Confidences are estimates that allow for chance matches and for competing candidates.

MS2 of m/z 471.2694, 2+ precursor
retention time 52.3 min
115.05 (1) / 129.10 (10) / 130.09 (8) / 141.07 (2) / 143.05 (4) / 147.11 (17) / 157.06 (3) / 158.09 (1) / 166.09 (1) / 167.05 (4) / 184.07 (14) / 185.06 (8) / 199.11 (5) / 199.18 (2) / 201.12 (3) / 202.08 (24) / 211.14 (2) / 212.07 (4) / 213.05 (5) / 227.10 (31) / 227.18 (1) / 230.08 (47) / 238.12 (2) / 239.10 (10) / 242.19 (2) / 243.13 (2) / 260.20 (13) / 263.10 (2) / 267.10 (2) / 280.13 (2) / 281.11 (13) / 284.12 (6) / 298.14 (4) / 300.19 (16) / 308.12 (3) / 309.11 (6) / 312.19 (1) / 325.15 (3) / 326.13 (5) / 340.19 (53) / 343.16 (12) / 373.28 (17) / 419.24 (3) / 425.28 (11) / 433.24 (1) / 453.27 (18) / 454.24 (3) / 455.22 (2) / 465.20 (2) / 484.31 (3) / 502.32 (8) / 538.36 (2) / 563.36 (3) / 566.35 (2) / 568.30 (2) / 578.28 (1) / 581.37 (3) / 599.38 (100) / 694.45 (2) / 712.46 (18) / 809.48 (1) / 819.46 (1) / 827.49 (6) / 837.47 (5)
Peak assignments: 147.11 = y1 +K; 260.20 = y2 +L; 373.28 = y3 +L; 502.32 = y4 +E; 599.38 = y5 +P; 300.19 = y5^2; 712.46 = y6 +L; 827.49 = y7 +D; 230.08 = b2 +ND; 343.16 = b3 +L; 129.10 = y1-18; 130.09 = y1-17; 242.19 = y2-18; 484.31 = y4-18; 581.37 = y5-18; 694.45 = y6-18; 809.48 = y7-18; 212.07 = b2-18; 213.05 = b2-17; 325.15 = b3-18; 326.13 = b3-17; 202.08 = a2; 199.11 = internal PE-28; 199.18 = internal LL-28; 211.14 = internal LP; 227.10 = internal PE; 227.18 = internal LL; 243.13 = internal EL; 340.19 = internal LPE; 453.27 = internal LPEL; 455.22 = internal DLPE
First choice: NDLPELLK (prob. 0.75)
Measured neutral mass: 940.524 Da

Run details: The peptides result from digestion with trypsin. Fragmentation: HCD.